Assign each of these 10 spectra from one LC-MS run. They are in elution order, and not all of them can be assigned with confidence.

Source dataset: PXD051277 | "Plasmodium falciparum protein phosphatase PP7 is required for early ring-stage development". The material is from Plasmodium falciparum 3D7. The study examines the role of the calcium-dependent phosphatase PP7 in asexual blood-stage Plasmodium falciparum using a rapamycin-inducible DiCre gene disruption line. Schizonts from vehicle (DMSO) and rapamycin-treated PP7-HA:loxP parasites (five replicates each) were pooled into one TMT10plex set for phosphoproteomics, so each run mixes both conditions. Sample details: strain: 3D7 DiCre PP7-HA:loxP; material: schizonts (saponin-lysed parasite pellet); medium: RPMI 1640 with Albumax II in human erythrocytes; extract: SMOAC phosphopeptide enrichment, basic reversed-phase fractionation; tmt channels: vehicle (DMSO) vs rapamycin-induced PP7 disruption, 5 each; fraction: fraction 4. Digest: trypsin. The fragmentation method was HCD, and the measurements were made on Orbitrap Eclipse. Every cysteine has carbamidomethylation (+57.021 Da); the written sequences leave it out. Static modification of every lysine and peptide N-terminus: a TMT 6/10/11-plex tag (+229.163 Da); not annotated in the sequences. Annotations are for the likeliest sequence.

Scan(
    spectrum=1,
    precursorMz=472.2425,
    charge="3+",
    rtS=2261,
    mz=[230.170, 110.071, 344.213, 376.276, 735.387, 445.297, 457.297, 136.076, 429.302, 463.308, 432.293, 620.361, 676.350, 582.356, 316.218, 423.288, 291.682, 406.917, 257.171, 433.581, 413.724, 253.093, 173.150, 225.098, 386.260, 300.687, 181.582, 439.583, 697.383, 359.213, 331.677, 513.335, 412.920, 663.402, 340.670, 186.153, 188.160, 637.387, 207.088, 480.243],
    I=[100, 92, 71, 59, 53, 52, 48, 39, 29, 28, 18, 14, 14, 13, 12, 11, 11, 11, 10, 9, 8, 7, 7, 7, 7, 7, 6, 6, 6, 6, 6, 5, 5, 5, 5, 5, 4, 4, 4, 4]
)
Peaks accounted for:
230.170 → cleaved tag
110.071 → imm(H)
344.213 → b1
376.276 → y1
735.387 → b4
445.297 → y2-98
457.297 → b2
136.076 → imm(Y)
429.302 → a2
620.361 → b3
582.356 → y3-98
316.218 → a1
291.682 → y3-98^2+
253.093 → int DH
225.098 → int DH-28
439.583 → p-98^3+
697.383 → y4-98
340.670 → y3^2+
Best match: NIYDHS[+79.9663]K - high, 99%
Modifications: phosphorylation on S6 | Share of listed intensity explained: 77% | Neutral mass: 1413.706 Da

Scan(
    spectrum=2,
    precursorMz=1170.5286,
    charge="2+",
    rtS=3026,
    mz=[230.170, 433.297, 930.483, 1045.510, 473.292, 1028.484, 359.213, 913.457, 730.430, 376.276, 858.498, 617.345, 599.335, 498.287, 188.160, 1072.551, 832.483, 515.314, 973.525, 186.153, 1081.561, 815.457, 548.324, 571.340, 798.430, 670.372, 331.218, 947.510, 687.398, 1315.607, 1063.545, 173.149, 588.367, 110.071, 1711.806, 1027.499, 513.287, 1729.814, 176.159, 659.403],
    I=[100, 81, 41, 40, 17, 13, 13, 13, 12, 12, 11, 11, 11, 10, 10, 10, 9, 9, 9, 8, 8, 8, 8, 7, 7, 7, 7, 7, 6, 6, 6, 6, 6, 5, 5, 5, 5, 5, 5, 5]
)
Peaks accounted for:
230.170 → cleaved tag
433.297 → y2
930.483 → b6
1045.510 → b7
1028.484 → b7-17
359.213 → b1
913.457 → b6-17
730.430 → y5-98
376.276 → y1
617.345 → y4-98
599.335 → b3-17
498.287 → b2-17
515.314 → b2
815.457 → b5
548.324 → y3
798.430 → b5-17
670.372 → b4-17
331.218 → a1
687.398 → b4
1315.607 → b10-98
588.367 → a3
1027.499 → b7-18
659.403 → a4
Best match: ERTAQDDNSS[+79.9663]VLS[+79.9663]DGK - low, 55%; alternatively ERTAQDDNS[+79.9663]SVLS[+79.9663]DGK - low, 40%
The peaks do not settle the modification site.
Neutral mass: 2339.043 Da

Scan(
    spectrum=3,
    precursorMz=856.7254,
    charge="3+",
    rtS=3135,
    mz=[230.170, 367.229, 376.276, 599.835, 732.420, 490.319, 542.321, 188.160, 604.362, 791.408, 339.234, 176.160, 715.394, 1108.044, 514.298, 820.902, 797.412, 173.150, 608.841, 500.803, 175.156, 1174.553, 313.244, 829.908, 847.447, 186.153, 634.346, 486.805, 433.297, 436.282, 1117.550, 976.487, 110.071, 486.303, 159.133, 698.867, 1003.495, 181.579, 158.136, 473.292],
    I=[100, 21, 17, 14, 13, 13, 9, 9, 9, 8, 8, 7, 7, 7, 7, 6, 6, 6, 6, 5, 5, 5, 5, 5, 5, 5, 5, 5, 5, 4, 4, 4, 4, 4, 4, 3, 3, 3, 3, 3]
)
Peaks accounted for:
230.170 → cleaved tag
367.229 → b1
376.276 → y1
599.835 → b6-98^2+
732.420 → y4
490.319 → y2
542.321 → b5-98^2+
604.362 → y3
339.234 → a1
715.394 → y4-17
514.298 → b2
500.803 → b4^2+
1174.553 → y8-98
847.447 → y5
436.282 → b3^2+
976.487 → y6
110.071 → imm(H)
486.303 → a2
473.292 → y2-17
Best match: HFKET[+79.9663]DS[+79.9663]EEDQNNK - high, 99%
Modifications: phosphorylation on T5 and phosphorylation on S7 | Share of listed intensity explained: 70% | Neutral mass: 2567.154 Da

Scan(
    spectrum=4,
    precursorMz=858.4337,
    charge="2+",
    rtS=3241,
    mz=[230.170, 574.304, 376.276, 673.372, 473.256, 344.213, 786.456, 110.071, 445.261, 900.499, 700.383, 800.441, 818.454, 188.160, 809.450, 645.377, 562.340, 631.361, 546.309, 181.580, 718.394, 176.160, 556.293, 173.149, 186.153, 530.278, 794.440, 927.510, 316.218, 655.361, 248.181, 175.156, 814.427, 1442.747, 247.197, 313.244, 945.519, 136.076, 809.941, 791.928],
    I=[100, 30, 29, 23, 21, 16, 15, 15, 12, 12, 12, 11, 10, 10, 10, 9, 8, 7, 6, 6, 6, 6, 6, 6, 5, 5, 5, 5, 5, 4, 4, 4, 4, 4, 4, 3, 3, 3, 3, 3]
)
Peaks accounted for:
230.170 → cleaved tag
574.304 → b3
376.276 → y1
673.372 → b4
473.256 → b2
344.213 → b1
786.456 → b5
445.261 → a2
900.499 → b6
809.450 → p-98^2+
645.377 → a4
562.340 → y3
631.361 → y4-98
546.309 → a3
718.394 → y5-98
556.293 → b3-18
316.218 → a1
655.361 → b4-18
945.519 → y7-98
Best match: NETVLNSS[+79.9663]GEK - fairly high, 85%; alternatively NETVLNS[+79.9663]SGEK - very low, 10%
The peaks do not settle the modification site.
Modifications: phosphorylation on S8 | Share of listed intensity explained: 72% | Neutral mass: 1714.853 Da

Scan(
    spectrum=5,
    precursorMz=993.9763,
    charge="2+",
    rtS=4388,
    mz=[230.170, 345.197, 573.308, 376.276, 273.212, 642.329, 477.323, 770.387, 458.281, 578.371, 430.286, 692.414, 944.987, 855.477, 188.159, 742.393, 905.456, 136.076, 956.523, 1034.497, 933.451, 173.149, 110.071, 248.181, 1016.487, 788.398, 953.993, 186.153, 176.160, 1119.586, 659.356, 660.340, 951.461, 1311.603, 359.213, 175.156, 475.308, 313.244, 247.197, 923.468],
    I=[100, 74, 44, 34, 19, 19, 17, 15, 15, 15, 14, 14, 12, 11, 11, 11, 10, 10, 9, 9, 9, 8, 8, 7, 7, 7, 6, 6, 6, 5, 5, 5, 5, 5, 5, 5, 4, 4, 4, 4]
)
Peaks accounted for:
230.170 → cleaved tag
345.197 → b1
573.308 → b3
376.276 → y1
642.329 → b4-98
477.323 → y2
770.387 → b5-98
458.281 → b2
578.371 → y3
430.286 → a2
692.414 → y4
944.987 → p-98^2+
855.477 → y5
136.076 → imm(Y)
956.523 → y6
1034.497 → b7-98
933.451 → b6-98
1119.586 → y7
1311.603 → b9-98
Best match: DIDS[+79.9663]QYTYNTTK - low, 50%; alternatively DIDSQYT[+79.9663]YNTTK - low, 50%
The peaks do not settle the modification site.
Neutral mass: 1985.938 Da

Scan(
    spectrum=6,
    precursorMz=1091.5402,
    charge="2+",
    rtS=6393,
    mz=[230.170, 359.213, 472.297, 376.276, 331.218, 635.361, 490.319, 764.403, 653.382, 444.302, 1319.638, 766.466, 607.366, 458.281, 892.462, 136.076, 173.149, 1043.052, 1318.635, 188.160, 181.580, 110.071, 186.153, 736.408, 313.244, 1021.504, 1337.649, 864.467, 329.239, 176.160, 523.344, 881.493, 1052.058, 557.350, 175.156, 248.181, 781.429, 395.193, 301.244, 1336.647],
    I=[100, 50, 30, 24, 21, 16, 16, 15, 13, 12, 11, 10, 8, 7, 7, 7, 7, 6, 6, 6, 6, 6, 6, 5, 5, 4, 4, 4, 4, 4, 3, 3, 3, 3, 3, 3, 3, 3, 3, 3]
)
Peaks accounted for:
230.170 → cleaved tag
359.213 → b1
472.297 → b2
376.276 → y1
331.218 → a1
635.361 → b3
490.319 → y2
764.403 → b4
653.382 → y3
444.302 → a2
766.466 → y4
607.366 → a3
892.462 → b5
136.076 → imm(Y)
1318.635 → b9-98
736.408 → a4
1021.504 → b6
864.467 → y5-17
881.493 → y5
Best match: ELYEQES[+79.9663]LDIYNK - high, 99%
Modifications: phosphorylation on S7 | Share of listed intensity explained: 78% | Neutral mass: 2181.066 Da

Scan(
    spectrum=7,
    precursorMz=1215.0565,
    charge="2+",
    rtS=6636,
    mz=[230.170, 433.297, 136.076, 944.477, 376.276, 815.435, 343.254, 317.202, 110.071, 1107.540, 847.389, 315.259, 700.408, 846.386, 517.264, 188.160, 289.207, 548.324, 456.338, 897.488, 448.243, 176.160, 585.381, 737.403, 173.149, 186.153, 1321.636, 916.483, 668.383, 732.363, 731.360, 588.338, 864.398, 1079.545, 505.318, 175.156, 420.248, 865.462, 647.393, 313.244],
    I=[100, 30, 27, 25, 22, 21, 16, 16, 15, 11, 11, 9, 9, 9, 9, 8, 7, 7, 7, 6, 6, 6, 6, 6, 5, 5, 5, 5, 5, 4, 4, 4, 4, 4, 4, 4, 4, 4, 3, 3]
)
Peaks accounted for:
230.170 → cleaved tag
433.297 → y2
136.076 → imm(Y)
376.276 → y1
317.202 → b1
846.386 → b6-98
517.264 → b3-98
289.207 → a1
548.324 → y3
897.488 → y6
448.243 → b2
731.360 → b5-98
420.248 → a2
647.393 → y4
Best match: SMS[+79.9663]VDDFVNNNSYVDGK - high, 98%
Modifications: phosphorylation on S3 | Share of listed intensity explained: 55% | Neutral mass: 2428.098 Da

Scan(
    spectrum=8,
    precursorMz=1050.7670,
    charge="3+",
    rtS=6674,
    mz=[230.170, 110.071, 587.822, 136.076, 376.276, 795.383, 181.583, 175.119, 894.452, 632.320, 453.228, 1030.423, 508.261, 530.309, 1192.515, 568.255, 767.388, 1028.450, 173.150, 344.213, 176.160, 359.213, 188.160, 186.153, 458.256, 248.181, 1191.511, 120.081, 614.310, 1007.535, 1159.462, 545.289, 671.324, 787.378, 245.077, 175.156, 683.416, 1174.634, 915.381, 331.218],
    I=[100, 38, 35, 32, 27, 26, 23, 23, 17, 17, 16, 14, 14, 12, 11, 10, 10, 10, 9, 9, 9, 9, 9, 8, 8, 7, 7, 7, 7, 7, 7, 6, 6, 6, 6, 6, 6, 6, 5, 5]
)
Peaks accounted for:
230.170 → cleaved tag
110.071 → imm(H)
136.076 → imm(Y)
795.383 → b5
175.119 → y1
894.452 → b6
632.320 → b4
453.228 → y3
568.255 → y4
767.388 → a5
1028.450 → y8-98
344.213 → b1
458.256 → b2
1191.511 → y9-98
120.081 → imm(F)
614.310 → b4-18
1007.535 → b7
545.289 → b3
245.077 → int DE
Best match: NNSSYVINDEDDEHYIS[+79.9663]YDDMFR - high, 99%
Modifications: phosphorylation on S17 | Share of listed intensity explained: 60% | Neutral mass: 3149.279 Da

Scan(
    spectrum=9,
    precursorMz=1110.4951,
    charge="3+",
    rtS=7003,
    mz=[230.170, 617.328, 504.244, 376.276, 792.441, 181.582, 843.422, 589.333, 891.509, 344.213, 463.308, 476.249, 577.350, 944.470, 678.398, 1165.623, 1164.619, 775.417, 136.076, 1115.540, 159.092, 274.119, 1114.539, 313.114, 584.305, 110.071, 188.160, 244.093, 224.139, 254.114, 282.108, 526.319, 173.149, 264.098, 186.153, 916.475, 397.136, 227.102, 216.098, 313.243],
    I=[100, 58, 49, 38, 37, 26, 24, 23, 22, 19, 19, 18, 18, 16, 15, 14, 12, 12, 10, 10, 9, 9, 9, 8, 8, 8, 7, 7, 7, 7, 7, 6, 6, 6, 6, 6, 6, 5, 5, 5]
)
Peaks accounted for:
230.170 → cleaved tag
617.328 → b3
504.244 → b2
376.276 → y1
792.441 → y5
843.422 → b5
589.333 → a3
891.509 → y6
344.213 → b1
463.308 → y2
476.249 → a2
577.350 → y3
944.470 → b6
678.398 → y4
1165.623 → y8 iso1
1164.619 → y8
775.417 → y5-17
1115.540 → b8-98 iso1
159.092 → imm(W)
274.119 → int SW
1114.539 → b8-98
244.093 → int NE
916.475 → a6
227.102 → int PE
216.098 → int NT
Best match: NCLPETTS[+79.9663]VNES[+79.9663]TEDVSWVNTNSK - very low, 25%; alternatively NCLPETT[+79.9663]SVNES[+79.9663]TEDVSWVNTNSK - very low, 25%; alternatively NCLPETTS[+79.9663]VNEST[+79.9663]EDVSWVNTNSK - very low, 15%; alternatively NCLPETT[+79.9663]SVNEST[+79.9663]EDVSWVNTNSK - very low, 15%
The peaks do not settle the modification site.
Neutral mass: 3328.463 Da

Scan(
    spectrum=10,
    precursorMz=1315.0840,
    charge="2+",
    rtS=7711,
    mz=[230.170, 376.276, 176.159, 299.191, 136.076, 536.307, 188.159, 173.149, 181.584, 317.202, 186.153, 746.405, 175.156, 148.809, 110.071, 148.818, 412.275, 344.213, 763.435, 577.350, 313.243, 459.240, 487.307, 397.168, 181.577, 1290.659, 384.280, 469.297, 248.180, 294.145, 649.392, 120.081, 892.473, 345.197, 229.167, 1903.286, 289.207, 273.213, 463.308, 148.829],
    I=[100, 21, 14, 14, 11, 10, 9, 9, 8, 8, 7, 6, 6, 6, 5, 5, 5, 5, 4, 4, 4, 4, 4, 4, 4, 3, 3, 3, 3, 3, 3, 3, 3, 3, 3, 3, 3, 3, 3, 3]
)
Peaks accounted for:
230.170 → cleaved tag
376.276 → y1
136.076 → imm(Y)
536.307 → y2
746.405 → b5-98
412.275 → b2-98
763.435 → y4
397.168 → b1
1290.659 → y9-98
469.297 → b3-98
649.392 → y3
892.473 → y5
Best match: S[+79.9663]IGYNYYAS[+79.9663]ESIENLCK - low, 40%; alternatively S[+79.9663]IGYNYYASES[+79.9663]IENLCK - very low, 35%; alternatively S[+79.9663]IGYNY[+79.9663]YASESIENLCK - very low, 10%; alternatively S[+79.9663]IGYNYY[+79.9663]ASESIENLCK - very low, 10%
The peaks do not settle the modification site.
Neutral mass: 2628.153 Da